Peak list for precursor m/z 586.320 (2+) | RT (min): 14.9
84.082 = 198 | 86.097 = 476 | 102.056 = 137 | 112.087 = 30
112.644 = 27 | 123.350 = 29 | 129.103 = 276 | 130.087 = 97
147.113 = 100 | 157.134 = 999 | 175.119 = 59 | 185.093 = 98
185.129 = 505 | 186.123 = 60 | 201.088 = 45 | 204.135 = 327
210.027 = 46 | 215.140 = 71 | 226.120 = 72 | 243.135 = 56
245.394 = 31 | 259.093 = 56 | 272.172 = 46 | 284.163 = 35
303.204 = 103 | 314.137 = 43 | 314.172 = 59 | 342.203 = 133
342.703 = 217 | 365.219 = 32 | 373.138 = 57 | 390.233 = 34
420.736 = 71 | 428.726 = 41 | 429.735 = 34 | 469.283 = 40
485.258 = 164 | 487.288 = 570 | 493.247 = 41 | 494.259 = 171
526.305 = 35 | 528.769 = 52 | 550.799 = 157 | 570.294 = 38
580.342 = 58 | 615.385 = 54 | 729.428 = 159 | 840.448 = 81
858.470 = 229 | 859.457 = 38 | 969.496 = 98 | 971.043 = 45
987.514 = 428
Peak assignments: a2 = 157.134, y5 = 487.288, b2 = 185.129, immonium L/I = 86.097, y9 = 987.514, y2 = 204.135, y1-H2O = 129.103, y8 = 858.470, immonium K-NH3 = 84.082, y9^2 = 494.259, y9-H2O^2 = 485.258, y7 = 729.428, y10^2 = 550.799, immonium E = 102.056, y3 = 303.204, y1 = 147.113, int(PS) = 185.093, y9-H2O = 969.496, y1-NH3 = 130.087, y8-H2O^2 = 420.736, int(LE-CO) = 215.140, y2-H2O = 186.123, b3 = 314.172, int(EEN) = 373.138, int(LE) = 243.135, int(EE) = 259.093, y6 = 615.385, y5-H2O = 469.283, int(PSV) = 284.163, y4 = 390.233, y8^2 = 429.735, y7^2 = 365.219
First choice: ALEENKPSVGK
Est. probability: 99%
Modifications: none
Monoisotopic mass: 1170.6245 Da
Explained intensity: 83%
Bonds covered: 10 of 10
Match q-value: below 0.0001
From protein: 3-isopropylmalate dehydrogenase (FUG_LOCUS103875, A0A2H3FI89)
Residues: 28-38
Species: Gibberella zeae
Observed mass: 1170.625 Da
Order taken from the database: none

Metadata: The sample analysed here came from Fusarium graminearum. Digestion: trypsin. The experiment used Q Exactive as its mass spectrometer.